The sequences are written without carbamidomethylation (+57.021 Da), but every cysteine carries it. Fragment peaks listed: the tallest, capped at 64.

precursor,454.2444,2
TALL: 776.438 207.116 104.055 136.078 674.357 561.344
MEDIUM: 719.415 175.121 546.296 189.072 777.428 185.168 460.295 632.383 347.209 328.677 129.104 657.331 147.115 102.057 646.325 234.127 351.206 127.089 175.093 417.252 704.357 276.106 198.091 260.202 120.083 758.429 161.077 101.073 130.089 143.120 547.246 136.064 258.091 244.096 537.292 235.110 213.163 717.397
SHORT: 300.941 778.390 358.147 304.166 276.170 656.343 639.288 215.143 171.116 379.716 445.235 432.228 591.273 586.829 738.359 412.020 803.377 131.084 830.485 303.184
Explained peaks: imm M 104.06; a(2) 161.08; y(1) 175.12; b(2) 189.07; b(3)-18 258.09; b(3) 276.11; y(2) 276.17; y(3) 347.21; y(7)-18^2 351.21; y(8)-18^2 379.72; parent-18^2 445.24; y(4) 460.30; y(5) 561.34; y(6) 632.38; y(7) 719.42; y(8)-18 758.43; y(8) 776.44
Best hit: MGSATLATR
Chance of being right: 99%
Calculated mass: 906.4593 Da
Mass error: +16.5 ppm
Neutral mass: 906.474 Da
Residues the ladder does not order: none

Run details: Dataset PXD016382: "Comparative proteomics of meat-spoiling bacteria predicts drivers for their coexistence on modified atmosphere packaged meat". The sample: material: bacterial cells; medium: meat simulation medium; time: exponential growth phase. Proteolytic enzyme: trypsin. The measurements used Q Exactive HF-X as the mass spectrometer and HCD for fragmentation.